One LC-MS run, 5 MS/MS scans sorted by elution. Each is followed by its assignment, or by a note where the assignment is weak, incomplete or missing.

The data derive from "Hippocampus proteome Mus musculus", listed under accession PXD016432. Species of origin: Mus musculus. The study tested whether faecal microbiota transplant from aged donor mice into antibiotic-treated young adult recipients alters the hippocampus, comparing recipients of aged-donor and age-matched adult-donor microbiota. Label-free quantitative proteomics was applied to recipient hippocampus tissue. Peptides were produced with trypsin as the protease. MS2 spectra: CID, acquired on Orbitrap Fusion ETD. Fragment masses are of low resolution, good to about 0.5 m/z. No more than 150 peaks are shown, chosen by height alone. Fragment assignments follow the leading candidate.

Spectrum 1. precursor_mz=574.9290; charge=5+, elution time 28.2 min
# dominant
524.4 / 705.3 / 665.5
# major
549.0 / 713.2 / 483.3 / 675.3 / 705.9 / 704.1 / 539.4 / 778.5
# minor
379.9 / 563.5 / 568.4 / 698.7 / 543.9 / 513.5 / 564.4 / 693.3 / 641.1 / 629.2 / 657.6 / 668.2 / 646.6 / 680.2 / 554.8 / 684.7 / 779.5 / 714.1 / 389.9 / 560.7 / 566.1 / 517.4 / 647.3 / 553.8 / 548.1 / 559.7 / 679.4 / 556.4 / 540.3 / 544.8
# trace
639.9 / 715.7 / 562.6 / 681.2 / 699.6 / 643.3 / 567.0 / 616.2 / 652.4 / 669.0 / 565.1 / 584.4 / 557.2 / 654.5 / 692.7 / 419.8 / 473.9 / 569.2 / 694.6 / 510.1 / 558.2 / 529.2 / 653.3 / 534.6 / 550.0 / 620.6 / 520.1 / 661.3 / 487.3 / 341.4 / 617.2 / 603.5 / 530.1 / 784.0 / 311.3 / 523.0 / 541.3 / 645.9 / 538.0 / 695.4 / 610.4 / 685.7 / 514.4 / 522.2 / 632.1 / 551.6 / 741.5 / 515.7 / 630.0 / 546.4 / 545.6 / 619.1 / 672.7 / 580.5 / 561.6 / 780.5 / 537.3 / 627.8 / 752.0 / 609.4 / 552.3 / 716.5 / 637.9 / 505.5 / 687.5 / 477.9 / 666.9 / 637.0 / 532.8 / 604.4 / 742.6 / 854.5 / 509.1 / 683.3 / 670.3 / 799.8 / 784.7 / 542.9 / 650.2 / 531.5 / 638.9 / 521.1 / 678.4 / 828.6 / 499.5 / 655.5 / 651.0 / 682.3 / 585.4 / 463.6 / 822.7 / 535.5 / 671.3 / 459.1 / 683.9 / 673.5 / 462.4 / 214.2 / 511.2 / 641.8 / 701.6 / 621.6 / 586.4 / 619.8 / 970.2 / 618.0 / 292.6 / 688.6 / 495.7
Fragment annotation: y8 (778.5); y14²⁺ (713.2); y18³⁺ (616.2); y19³⁺ (639.9); y21³⁺ (705.3); b2 (311.3); b6²⁺ (379.9); b9²⁺ (513.5); b13³⁺ (483.3); b15³⁺ (539.4); b19³⁺ (698.7); y8²⁺ or y4 (389.9); y8 M+1 (779.5)
Likeliest peptide: [+57.0215]-RPPPPRPVAPPARPAPPQRPPPPSGAR, 45%; or something unlisted, 55%

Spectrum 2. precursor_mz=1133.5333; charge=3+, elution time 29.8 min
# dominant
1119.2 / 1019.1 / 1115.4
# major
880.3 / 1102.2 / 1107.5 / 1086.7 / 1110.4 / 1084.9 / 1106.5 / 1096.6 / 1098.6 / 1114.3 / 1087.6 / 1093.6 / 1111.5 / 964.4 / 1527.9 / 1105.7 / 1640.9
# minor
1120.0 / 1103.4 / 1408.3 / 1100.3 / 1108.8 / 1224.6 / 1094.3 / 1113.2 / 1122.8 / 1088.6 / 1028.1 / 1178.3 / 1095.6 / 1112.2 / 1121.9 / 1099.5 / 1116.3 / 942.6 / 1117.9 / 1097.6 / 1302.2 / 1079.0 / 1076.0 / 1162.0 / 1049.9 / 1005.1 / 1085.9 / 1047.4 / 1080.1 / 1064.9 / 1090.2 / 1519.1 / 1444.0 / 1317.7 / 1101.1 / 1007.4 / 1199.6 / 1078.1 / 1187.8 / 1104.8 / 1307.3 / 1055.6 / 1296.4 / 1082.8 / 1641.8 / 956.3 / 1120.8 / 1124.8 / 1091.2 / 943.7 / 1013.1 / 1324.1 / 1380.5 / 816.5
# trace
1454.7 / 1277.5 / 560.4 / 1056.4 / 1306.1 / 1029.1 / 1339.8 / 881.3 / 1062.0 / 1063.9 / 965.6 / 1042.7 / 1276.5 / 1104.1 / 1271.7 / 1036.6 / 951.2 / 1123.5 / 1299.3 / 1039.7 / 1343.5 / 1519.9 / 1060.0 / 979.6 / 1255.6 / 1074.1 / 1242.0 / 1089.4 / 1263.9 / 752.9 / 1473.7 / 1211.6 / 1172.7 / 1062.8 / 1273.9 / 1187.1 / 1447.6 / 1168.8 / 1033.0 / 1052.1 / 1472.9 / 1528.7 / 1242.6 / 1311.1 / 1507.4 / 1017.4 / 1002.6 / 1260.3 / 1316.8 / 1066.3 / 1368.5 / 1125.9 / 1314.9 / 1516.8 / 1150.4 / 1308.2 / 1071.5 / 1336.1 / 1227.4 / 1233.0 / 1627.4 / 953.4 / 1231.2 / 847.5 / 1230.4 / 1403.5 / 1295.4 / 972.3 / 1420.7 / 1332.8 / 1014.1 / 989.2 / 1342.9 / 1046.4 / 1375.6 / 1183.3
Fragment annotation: y6 (560.4); y9 (847.5); y12 (1086.7); y13 (1187.8); y14 (1316.8); y18²⁺ (880.3); y20²⁺ (964.4); y23²⁺ (1107.5); y25²⁺ (1199.6); y26²⁺ (1263.9); y27²⁺ (1307.3); y29²⁺ (1408.3); y30²⁺ (1444.0); y32²⁺ (1527.9); y32³⁺ (1019.1); b12 (1098.6); b16 (1472.9); b18 (1640.9); b23²⁺ (1106.5); b35³⁺ (1084.9); y12 M+1 (1087.6); b12 M+1 (1099.5); b18 M+1 (1641.8)
Likeliest peptide: SDAAPAASDSKPSSAEPAPSSK[+43.0058]ETPAASEAPSSAAK, 25%; or something unlisted, 75%

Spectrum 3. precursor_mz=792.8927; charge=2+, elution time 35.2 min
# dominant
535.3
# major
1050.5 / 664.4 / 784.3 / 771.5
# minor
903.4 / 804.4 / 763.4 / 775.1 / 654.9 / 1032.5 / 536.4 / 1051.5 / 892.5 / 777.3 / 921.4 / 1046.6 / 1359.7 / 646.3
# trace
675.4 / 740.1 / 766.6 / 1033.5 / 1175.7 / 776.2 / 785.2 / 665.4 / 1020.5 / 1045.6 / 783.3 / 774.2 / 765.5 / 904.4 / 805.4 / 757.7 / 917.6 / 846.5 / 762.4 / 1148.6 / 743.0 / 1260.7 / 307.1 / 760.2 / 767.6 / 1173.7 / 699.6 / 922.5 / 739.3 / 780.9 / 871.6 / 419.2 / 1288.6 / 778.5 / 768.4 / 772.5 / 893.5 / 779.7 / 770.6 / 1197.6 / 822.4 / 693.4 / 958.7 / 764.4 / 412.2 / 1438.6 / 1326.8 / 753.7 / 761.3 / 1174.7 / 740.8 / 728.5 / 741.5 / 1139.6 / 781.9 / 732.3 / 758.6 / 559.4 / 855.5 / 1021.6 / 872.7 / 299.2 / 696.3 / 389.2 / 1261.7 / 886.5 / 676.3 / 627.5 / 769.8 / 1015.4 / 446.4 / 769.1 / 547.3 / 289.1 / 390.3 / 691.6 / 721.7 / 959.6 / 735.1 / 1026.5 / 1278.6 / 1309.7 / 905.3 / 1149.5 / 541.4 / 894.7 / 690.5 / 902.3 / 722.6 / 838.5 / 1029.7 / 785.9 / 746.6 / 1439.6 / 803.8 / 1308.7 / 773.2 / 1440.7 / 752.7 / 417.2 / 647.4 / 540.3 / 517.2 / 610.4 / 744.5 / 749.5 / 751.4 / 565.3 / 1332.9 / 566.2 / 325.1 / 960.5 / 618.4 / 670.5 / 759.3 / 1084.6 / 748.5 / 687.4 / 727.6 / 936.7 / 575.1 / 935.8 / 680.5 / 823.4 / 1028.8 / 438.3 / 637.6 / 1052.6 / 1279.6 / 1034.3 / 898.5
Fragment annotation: y4 (446.4); y5 (559.4); y9 (871.6); y10 (958.7); y11 (1045.6); y12 (1173.7); y13 (1260.7); b4 (412.2); b11 (1026.5); b12 (1139.6); y5-H2O (541.4); b3-H2O (307.1); b7-H2O (696.3); b8-H2O (783.3); y9 M+1 (872.7); y10 M+1 (959.6); y12 M+1 (1174.7); y13 M+1 (1261.7)
Likeliest peptide: [+43.0058]-GSHSQSSSPGALTLGR, 35%; or something unlisted, 65%

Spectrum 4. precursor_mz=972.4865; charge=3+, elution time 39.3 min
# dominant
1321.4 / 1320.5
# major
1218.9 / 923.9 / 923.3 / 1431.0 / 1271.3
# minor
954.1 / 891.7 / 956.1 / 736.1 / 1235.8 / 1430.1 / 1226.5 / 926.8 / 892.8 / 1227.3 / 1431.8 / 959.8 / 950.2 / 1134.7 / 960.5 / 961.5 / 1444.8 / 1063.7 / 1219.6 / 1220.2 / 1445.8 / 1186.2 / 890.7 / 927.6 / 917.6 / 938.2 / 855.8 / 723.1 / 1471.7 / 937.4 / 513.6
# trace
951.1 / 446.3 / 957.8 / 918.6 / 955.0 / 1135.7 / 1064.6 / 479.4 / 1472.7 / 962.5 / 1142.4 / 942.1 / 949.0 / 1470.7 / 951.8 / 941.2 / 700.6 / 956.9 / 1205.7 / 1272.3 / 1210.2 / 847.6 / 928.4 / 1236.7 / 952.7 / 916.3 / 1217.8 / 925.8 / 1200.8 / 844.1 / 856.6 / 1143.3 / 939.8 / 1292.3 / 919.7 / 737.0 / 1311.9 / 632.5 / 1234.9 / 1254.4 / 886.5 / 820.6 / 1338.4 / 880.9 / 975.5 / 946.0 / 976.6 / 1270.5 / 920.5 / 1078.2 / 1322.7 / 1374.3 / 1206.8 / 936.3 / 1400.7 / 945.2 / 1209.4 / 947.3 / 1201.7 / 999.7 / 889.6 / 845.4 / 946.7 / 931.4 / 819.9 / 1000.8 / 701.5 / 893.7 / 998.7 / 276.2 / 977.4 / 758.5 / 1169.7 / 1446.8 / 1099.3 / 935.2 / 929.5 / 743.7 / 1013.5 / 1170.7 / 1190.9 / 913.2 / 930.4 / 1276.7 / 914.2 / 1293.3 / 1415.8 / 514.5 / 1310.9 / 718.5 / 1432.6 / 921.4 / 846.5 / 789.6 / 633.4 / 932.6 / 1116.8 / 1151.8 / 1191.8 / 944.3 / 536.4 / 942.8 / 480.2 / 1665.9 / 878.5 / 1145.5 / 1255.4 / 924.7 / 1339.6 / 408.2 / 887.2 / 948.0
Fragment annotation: none made
Likeliest peptide: none found

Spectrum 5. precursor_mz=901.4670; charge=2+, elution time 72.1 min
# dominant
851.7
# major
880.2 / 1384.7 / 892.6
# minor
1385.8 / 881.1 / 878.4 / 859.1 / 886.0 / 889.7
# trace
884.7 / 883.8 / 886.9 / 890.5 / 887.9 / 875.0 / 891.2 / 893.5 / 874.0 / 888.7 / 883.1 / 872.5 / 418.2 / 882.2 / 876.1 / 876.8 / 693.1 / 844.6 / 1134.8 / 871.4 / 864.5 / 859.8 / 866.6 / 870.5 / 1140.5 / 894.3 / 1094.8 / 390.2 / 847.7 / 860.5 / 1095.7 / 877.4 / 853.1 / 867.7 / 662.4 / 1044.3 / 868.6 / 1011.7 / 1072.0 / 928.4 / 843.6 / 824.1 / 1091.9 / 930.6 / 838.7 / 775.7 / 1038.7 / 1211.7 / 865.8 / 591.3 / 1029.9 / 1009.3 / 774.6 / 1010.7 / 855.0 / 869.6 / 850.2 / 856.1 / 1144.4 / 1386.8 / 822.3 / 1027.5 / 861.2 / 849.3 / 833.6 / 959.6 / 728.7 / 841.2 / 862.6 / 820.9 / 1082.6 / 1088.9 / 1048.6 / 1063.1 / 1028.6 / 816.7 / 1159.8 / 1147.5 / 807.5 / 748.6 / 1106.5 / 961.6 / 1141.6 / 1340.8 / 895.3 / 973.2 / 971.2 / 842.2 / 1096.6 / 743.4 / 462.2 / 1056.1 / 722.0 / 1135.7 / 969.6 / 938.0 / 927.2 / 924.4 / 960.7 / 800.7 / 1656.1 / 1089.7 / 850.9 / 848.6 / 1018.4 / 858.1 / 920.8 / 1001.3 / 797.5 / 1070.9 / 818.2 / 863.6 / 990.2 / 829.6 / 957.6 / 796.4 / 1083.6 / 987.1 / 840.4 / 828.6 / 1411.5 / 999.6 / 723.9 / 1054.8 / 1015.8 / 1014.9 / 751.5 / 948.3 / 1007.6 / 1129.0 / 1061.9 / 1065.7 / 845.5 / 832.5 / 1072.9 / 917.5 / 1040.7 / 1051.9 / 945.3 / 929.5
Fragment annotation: y5 (591.3); y6 (662.4); y13 (1384.7); y13²⁺ (693.1); y14²⁺ (774.6); y16²⁺ (851.7); b4 (418.2); b11 (1140.5); b12 (1211.7); y8-H2O (870.5); a4 (390.2); precursor-H2O²⁺ (892.6); y13 M+1 (1385.8)
Likeliest peptide: [+43.0058]-GPGYPQAEALLAEAMLK, 90%